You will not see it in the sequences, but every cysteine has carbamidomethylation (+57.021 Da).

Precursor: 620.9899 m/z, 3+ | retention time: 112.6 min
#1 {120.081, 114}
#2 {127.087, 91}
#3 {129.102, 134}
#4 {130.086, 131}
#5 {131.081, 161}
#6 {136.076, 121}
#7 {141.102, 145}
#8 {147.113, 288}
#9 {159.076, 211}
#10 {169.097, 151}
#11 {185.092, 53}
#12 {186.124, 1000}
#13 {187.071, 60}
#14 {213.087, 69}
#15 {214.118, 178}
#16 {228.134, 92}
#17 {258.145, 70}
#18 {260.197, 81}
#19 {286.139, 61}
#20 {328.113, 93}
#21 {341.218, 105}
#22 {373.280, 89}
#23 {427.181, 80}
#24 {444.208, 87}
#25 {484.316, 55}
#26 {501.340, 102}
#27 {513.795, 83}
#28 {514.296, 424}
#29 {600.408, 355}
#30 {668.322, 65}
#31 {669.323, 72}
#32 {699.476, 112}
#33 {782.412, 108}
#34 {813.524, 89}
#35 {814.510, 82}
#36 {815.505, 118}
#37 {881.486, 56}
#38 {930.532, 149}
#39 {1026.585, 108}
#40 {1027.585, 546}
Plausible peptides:
- SAVGELSDDSSNVVQLIK: 99%
Chemical formula: C78H133N21O31 | Calculated mass: 1859.9476 Da | Error: +0.1 ppm | Explained intensity: 36% | Backbone bonds with an ion: 10 of 17 | Species: Mus musculus | Observed mass: 1859.948 Da | Order taken from the database: S1-A2, G4-E5, L6-S11
Identified fragments: y5 (600.408), y1 (147.113), b2 (159.076), a2 (131.081), y1-18 (129.102), y1-17 (130.086), y6 (699.476), internal VQL (341.218), y4 (501.340), internal AVG (228.134), y7 (813.524), y3 (373.280), b5 (444.208), y2 (260.197), b3 (258.145), internal VGE (286.139), y4-17 (484.316)

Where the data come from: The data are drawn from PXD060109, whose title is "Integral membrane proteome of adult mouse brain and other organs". This sample is of Mus musculus origin. The sample: genotype: wild type; material: lung; extract: integral membrane fraction (carbonate-extracted); time: adult. The peptides result from digestion with trypsin.